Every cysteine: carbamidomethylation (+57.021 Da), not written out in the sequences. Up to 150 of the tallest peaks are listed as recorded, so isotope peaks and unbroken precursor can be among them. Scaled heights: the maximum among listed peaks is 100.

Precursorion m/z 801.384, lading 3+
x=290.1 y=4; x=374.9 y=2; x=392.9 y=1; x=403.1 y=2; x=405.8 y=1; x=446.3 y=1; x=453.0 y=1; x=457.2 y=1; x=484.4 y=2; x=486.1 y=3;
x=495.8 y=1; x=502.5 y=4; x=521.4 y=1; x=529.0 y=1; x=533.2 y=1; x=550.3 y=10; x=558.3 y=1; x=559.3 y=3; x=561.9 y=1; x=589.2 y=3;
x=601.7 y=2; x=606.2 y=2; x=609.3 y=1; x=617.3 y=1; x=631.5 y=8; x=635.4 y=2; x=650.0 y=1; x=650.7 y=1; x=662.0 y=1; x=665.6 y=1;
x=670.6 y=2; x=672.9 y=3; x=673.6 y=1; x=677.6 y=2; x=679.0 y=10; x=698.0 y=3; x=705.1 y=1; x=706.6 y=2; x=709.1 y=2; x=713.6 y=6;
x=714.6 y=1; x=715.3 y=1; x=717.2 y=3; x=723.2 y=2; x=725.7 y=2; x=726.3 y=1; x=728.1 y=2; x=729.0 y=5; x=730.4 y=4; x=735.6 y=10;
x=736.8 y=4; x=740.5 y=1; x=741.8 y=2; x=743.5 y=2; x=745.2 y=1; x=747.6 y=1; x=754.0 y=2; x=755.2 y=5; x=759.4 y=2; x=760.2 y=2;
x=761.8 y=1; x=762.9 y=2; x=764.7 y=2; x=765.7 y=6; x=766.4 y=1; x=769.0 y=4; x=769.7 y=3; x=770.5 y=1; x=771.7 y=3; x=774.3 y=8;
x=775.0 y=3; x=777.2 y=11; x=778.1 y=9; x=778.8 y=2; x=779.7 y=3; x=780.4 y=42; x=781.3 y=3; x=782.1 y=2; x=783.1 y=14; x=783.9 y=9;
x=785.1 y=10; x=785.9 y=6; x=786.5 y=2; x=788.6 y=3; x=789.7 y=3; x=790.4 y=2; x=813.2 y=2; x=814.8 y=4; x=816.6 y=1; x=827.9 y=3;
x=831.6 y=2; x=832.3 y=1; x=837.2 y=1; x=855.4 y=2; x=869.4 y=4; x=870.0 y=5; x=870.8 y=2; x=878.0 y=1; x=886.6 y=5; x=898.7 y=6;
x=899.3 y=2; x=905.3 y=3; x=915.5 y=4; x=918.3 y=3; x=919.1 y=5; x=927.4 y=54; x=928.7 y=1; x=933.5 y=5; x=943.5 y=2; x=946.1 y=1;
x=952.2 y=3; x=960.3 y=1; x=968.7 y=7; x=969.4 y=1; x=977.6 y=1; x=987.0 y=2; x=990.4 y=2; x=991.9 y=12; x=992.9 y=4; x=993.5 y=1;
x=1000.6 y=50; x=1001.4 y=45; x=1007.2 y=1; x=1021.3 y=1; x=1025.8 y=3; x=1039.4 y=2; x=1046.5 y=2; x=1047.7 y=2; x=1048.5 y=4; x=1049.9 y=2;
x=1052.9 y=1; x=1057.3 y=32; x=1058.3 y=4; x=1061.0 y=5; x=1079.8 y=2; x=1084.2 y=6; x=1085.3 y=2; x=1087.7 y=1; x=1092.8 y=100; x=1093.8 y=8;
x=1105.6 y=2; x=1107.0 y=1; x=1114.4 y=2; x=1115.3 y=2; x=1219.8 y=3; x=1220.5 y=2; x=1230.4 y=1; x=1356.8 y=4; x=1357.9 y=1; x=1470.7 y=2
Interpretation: AM[Oxidation]ALM[Oxidation]GGIGVIHNNCTVEQQAR
Assignment confidence: firm, 99%
Other contenders: none close
Modified residues: oxidation on M2 and oxidation on M5; Chemical formula: C97H164N32O33S3; Calculated monoisotopic mass: 2401.1301 Da; Cleavages seen: 15 of 21; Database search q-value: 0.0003; Taxon: Trypanosoma brucei; Precursor neutral mass: 2401.130 Da
Peak identities:
- 290.1: b3
- 502.5: y4
- 550.3: b5
- 631.5: y5
- 679.0: y11^2
- 706.6: b14^2
- 730.4: y6
- 735.6: y12^2
- 785.1: y13^2
- 786.5: b15^2
- 831.6: y7
- 870.0: y15^2
- 886.6: b17^2
- 898.7: y16^2
- 915.5: b10-H2O
- 927.4: y17^2
- 933.5: b10
- 1000.6: y18^2
- 1057.3: y19^2
- 1092.8: y20^2
- 1219.8: y10
- 1356.8: y11
- 1357.9: y11 isotope

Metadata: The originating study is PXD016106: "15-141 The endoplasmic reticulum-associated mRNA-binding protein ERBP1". Taxonomy: Trypanosoma brucei. Tandem affinity purification of TAP-ERBP1 (IgG sepharose, TEV cleavage, calmodulin column, EGTA elution) from bloodstream-form T. brucei; co-purifying proteins analysed by LC-MS on an LTQ Orbitrap; label-free quantification. Sample conditions: material: bloodstream-form cells, affinity-purified protein complexes; extract: tandem affinity purification eluate. The sample was digested using trypsin. Acquired on LTQ Orbitrap with CID. Fragment masses are of low resolution, good to about 0.5 m/z.